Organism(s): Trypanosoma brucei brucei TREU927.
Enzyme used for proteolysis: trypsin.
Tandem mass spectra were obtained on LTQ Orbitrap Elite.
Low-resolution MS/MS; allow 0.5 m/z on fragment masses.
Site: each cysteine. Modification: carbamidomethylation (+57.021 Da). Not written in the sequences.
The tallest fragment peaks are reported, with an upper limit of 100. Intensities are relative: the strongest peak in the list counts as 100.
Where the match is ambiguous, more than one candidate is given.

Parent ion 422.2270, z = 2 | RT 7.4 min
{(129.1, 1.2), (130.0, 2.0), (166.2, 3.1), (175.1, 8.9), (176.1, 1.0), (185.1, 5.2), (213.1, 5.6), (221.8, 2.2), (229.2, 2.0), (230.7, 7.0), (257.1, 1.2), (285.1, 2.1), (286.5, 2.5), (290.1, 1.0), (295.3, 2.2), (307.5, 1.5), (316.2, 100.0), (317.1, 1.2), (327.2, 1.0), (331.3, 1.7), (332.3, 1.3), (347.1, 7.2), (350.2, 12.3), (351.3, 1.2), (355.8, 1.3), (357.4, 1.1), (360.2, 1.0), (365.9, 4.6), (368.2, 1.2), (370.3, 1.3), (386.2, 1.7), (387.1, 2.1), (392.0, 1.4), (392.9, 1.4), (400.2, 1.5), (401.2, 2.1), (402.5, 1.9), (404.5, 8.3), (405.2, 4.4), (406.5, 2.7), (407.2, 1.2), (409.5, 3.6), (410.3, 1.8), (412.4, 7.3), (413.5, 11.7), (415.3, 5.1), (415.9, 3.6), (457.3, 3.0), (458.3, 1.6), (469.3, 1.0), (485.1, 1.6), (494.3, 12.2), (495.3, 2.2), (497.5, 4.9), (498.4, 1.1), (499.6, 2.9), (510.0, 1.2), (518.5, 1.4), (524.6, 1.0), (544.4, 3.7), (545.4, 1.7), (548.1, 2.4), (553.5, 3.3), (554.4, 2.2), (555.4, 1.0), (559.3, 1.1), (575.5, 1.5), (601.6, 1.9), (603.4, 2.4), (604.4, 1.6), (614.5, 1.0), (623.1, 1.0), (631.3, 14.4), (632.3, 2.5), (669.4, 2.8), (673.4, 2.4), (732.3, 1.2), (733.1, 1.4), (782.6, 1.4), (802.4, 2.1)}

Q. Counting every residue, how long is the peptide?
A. Peptide length = 7 residues.

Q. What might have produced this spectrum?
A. LVHFGDR, probability 0.99

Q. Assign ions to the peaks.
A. y1+ at 175.1, a2+ at 185.1, b2+ at 213.1, y5++ at 316.2, y3+ at 347.1, b3+ at 350.2, b3+ 13C at 351.3, y6++ at 365.9, precursor-H2O++ at 413.5, y4+ at 494.3, y4+ 13C at 495.3, y5+ at 631.3, y5+ 13C at 632.3, b6+ at 669.4

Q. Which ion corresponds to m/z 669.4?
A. mz=669.4; ion=b6+; description=the first 6 residues (LVHFGD), charge 1+